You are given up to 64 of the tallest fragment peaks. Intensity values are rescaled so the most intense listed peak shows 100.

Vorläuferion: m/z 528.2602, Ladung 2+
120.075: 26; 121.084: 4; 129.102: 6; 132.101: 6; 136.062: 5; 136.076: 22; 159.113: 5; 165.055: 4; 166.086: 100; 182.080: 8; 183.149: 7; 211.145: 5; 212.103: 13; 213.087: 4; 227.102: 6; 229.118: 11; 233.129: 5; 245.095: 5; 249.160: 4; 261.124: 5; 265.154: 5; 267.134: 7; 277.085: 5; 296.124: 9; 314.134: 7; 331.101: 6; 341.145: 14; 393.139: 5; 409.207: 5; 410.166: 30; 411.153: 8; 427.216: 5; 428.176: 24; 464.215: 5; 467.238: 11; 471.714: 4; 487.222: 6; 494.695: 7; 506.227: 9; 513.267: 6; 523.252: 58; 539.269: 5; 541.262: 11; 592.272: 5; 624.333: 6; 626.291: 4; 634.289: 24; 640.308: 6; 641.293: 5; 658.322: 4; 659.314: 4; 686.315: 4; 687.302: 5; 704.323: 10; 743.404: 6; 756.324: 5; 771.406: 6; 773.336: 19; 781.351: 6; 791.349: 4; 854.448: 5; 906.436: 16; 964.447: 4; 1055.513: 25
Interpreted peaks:
136.076,immonium Y
166.086,y_1
212.103,b_2
227.102,internal PE
265.154,y_2
296.124,internal PES-H2O
314.134,internal PES
341.145,b_3
410.166,b_4-H2O
411.153,b_4-NH3
427.216,internal PESI
428.176,b_4
513.267,a_5
523.252,b_5-H2O
541.262,b_5
686.315,b_6-H2O
687.302,b_6-NH3
704.323,b_6
773.336,b_7-H2O
791.349,b_7
Shortlist: {"NPESIYSVF": 0.99}
PTMs: none; Molecular formula: C49H70N10O16; Calculated monoisotopic mass: 1054.4971 Da; Error: +8.3 ppm; Source protein: Superkiller complex protein 3 (SKIC3, Q6PGP7); Location: 628-636; Taxon: Homo sapiens; Residues the ladder does not order: N1-P2

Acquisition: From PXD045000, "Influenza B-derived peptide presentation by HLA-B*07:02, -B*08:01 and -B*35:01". Sample from Homo sapiens. Conditions of this sample: strain: C1R.B*35:01; material: B-lymphoblastoid cells; genotype: transfected with HLA-B*35:01; treatment: uninfected; extract: HLA class I peptides immunopurified with W6/32 antibody; fraction: pool 8. Enzyme field: none; sample not digested. The mass spectrometer was Q Exactive.